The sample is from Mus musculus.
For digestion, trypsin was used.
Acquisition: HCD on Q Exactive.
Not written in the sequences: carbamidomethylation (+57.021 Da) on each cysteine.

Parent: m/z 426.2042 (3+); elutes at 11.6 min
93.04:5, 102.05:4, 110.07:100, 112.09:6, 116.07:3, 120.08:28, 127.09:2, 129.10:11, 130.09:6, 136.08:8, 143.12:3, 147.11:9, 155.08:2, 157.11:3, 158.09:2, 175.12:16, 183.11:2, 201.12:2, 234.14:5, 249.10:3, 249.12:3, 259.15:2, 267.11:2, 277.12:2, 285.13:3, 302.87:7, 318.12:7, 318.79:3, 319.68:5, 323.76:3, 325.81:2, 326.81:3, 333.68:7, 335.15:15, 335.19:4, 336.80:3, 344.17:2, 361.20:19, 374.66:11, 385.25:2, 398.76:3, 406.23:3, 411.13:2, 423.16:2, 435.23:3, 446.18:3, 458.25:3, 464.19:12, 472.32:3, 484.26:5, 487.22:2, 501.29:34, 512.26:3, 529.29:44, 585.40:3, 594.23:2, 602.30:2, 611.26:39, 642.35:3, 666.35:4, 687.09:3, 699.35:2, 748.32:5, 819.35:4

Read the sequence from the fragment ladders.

A precursor at m/z 426.2042 with charge 3+ means a neutral mass of 1275.591 Da.

y series from the C-terminal end, starting value H2O + H+ (19.018):
y1 175.12: +156.10 = R
y2 335.15: +160.03 = C(+57.02)
y3 464.19: +129.04 = E
y4 611.26: +147.07 = F
y5 748.32: +137.06 = H
y6 819.35: +71.03 = A
End of the y ladder to MH+: 457.25 = an unassigned stretch

b series, read from the N-terminus, starting from a proton (1.007):
b? 361.20: +360.19 = an unassigned stretch
b? 458.25: +97.05 = P
b? 529.29: +71.04 = A
b? 666.35: +137.06 = H

The steps fix <gap 360.19>PAHFECR, where a mass stands for residues that they leave open.

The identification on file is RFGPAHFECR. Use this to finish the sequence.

The gap of 360.19 is RFG, calculated 360.191.
Its calculated mass is 1275.593 Da, and the precursor gives 1275.591.

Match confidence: high, 99%
Annotated peaks: E immonium (102.05), H immonium (110.07), R-NH3 immonium (112.09), F immonium (120.08), internal-GP-CO (127.09), internal-GP (155.08), y1-H2O (157.11), y1-NH3 (158.09), y1 (175.12), internal-FE-CO (249.12), internal-FE (277.12), internal-HF (285.13), y2-NH3 (318.12), b6++ (333.68), y2 (335.15), b3-NH3 (344.17), b3 (361.20), y5++ (374.66), y3-H2O (446.18), b4 (458.25), y3 (464.19), y8++ (487.22), a5 (501.29), b5-NH3 (512.26), b5 (529.29), y4-NH3 (594.23), y4 (611.26), b6 (666.35), y5 (748.32), y6 (819.35)